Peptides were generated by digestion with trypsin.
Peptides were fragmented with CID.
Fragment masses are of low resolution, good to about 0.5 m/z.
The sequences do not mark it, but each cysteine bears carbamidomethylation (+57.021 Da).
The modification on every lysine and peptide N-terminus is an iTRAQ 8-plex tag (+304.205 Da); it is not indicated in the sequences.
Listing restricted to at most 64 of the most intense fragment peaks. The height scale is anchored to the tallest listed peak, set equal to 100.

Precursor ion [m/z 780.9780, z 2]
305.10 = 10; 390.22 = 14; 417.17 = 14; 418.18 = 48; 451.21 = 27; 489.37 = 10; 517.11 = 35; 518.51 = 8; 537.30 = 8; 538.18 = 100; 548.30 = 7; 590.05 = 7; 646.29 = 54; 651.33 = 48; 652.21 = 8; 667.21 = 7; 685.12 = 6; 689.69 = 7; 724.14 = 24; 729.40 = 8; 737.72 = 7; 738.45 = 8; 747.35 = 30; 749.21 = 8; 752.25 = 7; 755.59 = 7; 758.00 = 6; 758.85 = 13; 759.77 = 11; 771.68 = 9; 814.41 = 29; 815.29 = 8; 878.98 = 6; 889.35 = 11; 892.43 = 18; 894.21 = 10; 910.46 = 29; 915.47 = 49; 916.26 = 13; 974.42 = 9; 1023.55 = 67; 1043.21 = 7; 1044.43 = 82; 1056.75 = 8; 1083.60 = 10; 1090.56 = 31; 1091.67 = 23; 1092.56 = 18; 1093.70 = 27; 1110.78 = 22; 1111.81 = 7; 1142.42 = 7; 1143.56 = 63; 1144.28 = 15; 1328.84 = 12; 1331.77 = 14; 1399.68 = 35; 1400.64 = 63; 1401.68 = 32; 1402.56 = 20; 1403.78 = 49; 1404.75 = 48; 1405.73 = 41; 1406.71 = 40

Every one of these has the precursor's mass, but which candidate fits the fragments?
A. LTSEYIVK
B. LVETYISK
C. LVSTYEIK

LVETYISK (B). Count the b and y ions that match: 4 for A, 14 for B and 6 for C.

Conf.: 99%
Assigned peaks:
mz,ion
390.22,a1
418.18,b1
451.21,y1
489.37,a2
538.18,y2
646.29,b3
651.33,y3
652.21,y3 isotope
729.40,b4-H2O
747.35,b4
771.68,p-H2O++
814.41,y4
815.29,y4 isotope
892.43,b5-H2O
910.46,b5
915.47,y5
1023.55,b6
1044.43,y6
1143.56,y7